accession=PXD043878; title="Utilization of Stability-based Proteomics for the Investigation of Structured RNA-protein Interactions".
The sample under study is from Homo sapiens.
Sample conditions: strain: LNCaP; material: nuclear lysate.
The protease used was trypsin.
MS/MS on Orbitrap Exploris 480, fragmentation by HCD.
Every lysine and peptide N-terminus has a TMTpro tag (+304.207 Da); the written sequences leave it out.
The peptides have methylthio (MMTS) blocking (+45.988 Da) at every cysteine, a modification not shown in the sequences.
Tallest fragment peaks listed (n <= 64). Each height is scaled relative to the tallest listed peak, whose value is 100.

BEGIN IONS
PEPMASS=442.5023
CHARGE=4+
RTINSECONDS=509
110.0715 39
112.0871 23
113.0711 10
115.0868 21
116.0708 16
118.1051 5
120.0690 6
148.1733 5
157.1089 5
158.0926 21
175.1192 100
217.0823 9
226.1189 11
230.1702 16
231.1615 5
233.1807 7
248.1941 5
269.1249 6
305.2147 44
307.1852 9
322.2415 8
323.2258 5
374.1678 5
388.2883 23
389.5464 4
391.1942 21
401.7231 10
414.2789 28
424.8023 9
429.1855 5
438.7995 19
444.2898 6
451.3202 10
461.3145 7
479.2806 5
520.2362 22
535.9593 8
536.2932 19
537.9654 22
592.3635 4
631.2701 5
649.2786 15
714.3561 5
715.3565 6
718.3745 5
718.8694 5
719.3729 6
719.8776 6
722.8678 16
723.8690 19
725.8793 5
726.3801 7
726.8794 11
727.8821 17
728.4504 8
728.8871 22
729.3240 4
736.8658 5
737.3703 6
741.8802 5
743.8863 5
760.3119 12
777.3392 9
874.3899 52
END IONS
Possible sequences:
  RKPQEESER | 0.99
Mods: only the fixed ones; Molecular formula: C62[13C]14H129N19[15N]4O24; Intensity explained: 43%; Bonds covered: 7 of 8; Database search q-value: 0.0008; Protein match: DNA (cytosine-5)-methyltransferase 1 (DNMT1, P26358); Observed mass: 1765.980 Da
Marked peaks: 112.0871 immonium R-NH3, 157.1089 y1-H2O, 158.0926 y1-NH3, 175.1192 y1, 231.1615 b1++, 305.2147 cleaved tag, 374.1678 y3-NH3, 391.1942 y3, 429.1855 y7-NH3++, 438.7995 b2-NH3++, 461.3145 b1, 520.2362 y4, 631.2701 y5-H2O, 649.2786 y5, 760.3119 y6-NH3, 777.3392 y6, 874.3899 y7